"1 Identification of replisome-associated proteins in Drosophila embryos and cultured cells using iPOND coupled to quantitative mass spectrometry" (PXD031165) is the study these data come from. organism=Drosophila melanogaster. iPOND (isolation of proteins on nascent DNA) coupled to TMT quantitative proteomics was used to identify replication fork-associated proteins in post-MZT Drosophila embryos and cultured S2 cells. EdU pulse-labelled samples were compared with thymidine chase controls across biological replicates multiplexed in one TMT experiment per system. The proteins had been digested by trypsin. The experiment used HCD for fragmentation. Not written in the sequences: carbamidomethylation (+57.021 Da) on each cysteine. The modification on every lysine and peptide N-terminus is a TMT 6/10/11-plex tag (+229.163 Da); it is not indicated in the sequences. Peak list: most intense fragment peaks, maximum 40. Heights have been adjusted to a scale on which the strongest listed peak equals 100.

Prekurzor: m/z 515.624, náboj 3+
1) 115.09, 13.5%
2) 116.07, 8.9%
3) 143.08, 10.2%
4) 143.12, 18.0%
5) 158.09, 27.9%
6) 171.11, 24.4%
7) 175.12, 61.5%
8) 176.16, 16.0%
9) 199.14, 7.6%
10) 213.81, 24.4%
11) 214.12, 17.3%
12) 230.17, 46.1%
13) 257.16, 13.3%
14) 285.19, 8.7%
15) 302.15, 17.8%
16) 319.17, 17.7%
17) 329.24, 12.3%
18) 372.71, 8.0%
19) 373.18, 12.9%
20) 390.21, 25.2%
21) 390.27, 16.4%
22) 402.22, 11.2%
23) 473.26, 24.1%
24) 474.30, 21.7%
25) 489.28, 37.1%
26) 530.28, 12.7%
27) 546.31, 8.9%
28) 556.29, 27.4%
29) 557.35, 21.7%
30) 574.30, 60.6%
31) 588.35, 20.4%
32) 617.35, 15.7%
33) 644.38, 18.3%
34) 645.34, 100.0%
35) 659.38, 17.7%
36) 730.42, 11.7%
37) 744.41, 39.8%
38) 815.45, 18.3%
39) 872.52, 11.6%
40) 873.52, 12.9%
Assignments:
* 175.12 = y1+
* 319.17 = y3+
* 390.21 = y4+
* 489.28 = y5+
* 588.35 = y6+
* 659.38 = y7+
* 730.42 = y8+
* 402.22 = b2+
* 473.26 = b3+
* 574.30 = b4+
* 645.34 = b5+
* 744.41 = b6+
* 815.45 = b7+
* 158.09 = y1-NH3+
* 302.15 = y3-NH3+
* 373.18 = y4-NH3+
* 556.29 = b4-H2O+
* 546.31 = a4+
* 617.35 = a5+
* 115.09 = internal AA-CO
* 143.08 = internal AA
* 143.12 = internal AV-CO
* 171.11 = internal AV
* 199.14 = internal VV
* 214.12 = internal AAA
* 230.17 = tag ion
Rank 1: DGATAVAAAVVAGSR, almost certain, 99%
PTMs: only the fixed ones
Chemical formula: C62[13C]4H114N19[15N]O22
Theoretical neutral mass: 1543.8521 Da
Matched intensity: 77%
Bond coverage: 12 of 14
Source protein: Protein HIRA homolog (Hira, O17468)
Position in protein: 914-928
Organism: Drosophila melanogaster
Observed mass: 1543.850 Da